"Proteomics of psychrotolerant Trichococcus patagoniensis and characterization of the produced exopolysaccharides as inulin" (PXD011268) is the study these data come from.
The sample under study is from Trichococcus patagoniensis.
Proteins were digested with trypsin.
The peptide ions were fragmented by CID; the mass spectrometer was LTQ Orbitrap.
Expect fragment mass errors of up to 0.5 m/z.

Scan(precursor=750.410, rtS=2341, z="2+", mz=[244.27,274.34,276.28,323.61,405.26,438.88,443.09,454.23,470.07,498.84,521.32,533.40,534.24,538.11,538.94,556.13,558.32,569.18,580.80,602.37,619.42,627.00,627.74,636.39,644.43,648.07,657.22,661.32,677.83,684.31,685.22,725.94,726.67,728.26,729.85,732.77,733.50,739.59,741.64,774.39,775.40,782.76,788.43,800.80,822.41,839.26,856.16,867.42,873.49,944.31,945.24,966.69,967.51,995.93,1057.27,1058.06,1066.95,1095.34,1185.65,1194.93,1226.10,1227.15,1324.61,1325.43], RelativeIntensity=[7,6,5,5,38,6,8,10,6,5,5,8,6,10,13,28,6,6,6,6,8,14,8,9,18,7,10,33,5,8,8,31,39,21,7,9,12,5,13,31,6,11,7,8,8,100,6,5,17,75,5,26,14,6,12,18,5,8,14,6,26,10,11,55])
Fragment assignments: y2 +VR at 274.34; y3 +M at 405.26; y4 +Q at 533.40; y5 +Q at 661.32; y6 +I at 774.39; y7 +V at 873.49; y8 +A at 944.31; y10 +QL at 1185.65; y11^2 +Q at 657.22; b4 at 443.09; b5 +L at 556.13; b8 +AVI at 839.26; b12 at 1325.43; y5-NH3 at 644.43; b5-H2O at 538.11; b8-NH3 at 822.41; prec-H2O^2 at 741.64; y6 iso1 at 775.40; y8 iso1 at 945.24
Peptide call: DAQQLAVIQQMVR
Posterior probability: 99%
Modifications: none
Chemical formula: C63H110N20O20S
Calculated monoisotopic mass: 1498.7926 Da
Matched intensity: 51%
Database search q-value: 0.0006
Protein match: Pantothenate synthetase (panC, A0A2T5IRB6)